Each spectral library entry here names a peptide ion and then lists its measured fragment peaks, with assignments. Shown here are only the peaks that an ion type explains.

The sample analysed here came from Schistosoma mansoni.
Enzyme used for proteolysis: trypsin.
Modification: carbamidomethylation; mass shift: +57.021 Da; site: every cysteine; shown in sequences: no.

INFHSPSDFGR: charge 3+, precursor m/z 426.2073
```
110.071[69] = imm. H
120.081[28] = imm. F
175.119[17] = y1
211.108[5] = b2-NH3
215.114[3] = y2-NH3
225.098[23] = int. HS
232.141[9] = y2
257.139[5] = int. FH-CO
285.134[25] = int. FH
354.156[9] = int. FHS-H2O
362.181[3] = y3-NH3
372.167[6] = int. FHS
379.209[69] = y3
399.178[13] = int. NFH
442.704[11] = y8-H2O²⁺
451.711[3] = y8²⁺
486.209[8] = int. NFHS
494.235[13] = y4
563.259[3] = y5-H2O
573.758[3] = y10-NH3²⁺
581.283[27] = b5-H2O
582.269[7] = y10²⁺
660.309[6] = y6-H2O
678.321[95] = y6
747.346[15] = y7-H2O
765.352[100] = y7
884.408[5] = y8-H2O
902.412[25] = y8
```
Conf.: 99%

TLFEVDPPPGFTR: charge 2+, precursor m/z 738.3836
```
120.081[12] = imm. F
175.119[4] = y1
187.144[14] = a2
215.139[11] = b2
249.124[4] = int. FT
277.118[12] = int. FE
362.207[3] = b3
376.187[2] = int. FEV
491.252[2] = b4
577.310[4] = y5
674.364[6] = y6
754.388[1] = y7-NH3
771.416[100] = y7
```
Conf.: 99%

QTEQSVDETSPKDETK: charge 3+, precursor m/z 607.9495
```
129.102[33] = y1-H2O
130.086[19] = y1-NH3
147.112[24] = y1
159.113[29] = int. SV-CO
167.082[15] = int. SP-H2O
185.092[29] = int. SP
187.108[11] = int. SV
212.103[10] = b2-H2O
213.087[29] = b2-NH3
217.082[7] = int. DE-CO
226.155[18] = int. PK
230.114[7] = b2
245.077[16] = int. DE
248.160[42] = y2
302.134[5] = int. SVD
341.146[9] = b3-H2O
341.182[6] = int. PKD
342.130[13] = b3-NH3
359.156[7] = b3
359.193[8] = y6²⁺
377.204[7] = y3
469.206[5] = b4-H2O
470.224[7] = int. PKDE
492.230[16] = y4
556.235[10] = b5-H2O
571.273[5] = int. PKDET
620.325[7] = y5
655.304[11] = b6-H2O
717.377[100] = y6
770.331[34] = b7-H2O
804.409[37] = y7
899.373[8] = b8-H2O
905.454[32] = y8
1034.499[18] = y9
1149.525[52] = y10
```
Conf.: 99%